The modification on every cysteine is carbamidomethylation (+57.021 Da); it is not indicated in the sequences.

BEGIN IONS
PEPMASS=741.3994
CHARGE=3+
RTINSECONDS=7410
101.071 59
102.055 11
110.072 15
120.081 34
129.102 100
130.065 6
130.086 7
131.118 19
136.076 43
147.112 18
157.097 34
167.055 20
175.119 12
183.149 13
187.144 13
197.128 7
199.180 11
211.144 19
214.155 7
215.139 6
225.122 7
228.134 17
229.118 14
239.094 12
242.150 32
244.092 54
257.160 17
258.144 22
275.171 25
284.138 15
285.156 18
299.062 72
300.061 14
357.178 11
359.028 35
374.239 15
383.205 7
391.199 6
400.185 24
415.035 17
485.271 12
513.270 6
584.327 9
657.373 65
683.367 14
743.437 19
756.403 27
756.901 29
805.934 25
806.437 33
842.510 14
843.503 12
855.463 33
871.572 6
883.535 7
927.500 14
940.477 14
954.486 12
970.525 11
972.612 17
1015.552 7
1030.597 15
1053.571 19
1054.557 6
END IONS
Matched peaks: 102.055 [imm E], 120.081 [imm F], 129.102 [y1-H2O], 130.086 [y1-NH3], 136.076 [imm Y], 147.112 [y1], 228.134 [b2], 257.160 [a3], 285.156 [b3], 584.327 [b6-H2O], 1054.557 [y19 2+]
Sequence: NIGLGFKTPREAIEGTYIDK
Reliability: 60%
Precursor neutral mass: 2221.176 Da

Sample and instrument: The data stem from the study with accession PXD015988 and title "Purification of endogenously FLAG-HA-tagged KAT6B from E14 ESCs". Origin (species): Mus musculus. Sample details: strain: E14 embryonic stem cells; material: nuclear extract; genotype: endogenous N-terminal FLAG-HA-tagged Kat6b; treatment: FLAG affinity purification, bait KAT6B; extract: anti-FLAG pull-down eluate, in-gel trypsin digest. The sample was digested using trypsin. How were the spectra acquired? On Orbitrap Fusion Lumos, using HCD.